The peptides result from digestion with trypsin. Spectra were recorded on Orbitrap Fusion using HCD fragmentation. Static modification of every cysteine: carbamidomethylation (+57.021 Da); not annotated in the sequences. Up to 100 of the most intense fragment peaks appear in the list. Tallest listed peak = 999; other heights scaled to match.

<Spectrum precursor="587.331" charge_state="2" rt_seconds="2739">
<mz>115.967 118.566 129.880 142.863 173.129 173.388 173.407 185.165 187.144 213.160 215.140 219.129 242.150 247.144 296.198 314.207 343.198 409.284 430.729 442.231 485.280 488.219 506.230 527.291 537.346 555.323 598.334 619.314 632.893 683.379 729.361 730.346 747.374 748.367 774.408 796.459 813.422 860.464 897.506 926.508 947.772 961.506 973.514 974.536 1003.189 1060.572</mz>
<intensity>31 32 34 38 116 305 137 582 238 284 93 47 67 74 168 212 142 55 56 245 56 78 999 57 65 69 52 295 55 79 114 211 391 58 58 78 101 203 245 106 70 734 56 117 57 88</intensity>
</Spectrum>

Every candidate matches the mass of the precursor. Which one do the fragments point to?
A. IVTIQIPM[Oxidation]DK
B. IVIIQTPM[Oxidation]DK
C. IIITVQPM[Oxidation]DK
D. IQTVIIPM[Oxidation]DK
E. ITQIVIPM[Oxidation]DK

A, IVTIQIPM[Oxidation]DK. The matched b and y ions number 9 for A, 4 for B, 2 for C, 5 for D and 5 for E.

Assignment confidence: 99%
Marked peaks:
- 185.17: a2
- 187.14: int(TI-CO)
- 213.16: b2
- 215.14: int(TI)
- 242.15: int(IQ)
- 296.20: b3-H2O
- 314.21: b3
- 343.20: int(TIQ)
- 409.28: b4-H2O
- 430.73: y7 2+
- 442.23: y4-CH4SO
- 488.22: y4-H2O
- 506.23: y4
- 537.35: b5-H2O
- 619.31: y5
- 683.38: y6-CH4SO
- 729.36: y6-H2O
- 730.35: y6-NH3
- 747.37: y6
- 796.46: y7-CH4SO
- 860.46: y7
- 897.51: y8-CH4SO
- 961.51: y8
- 1060.57: y9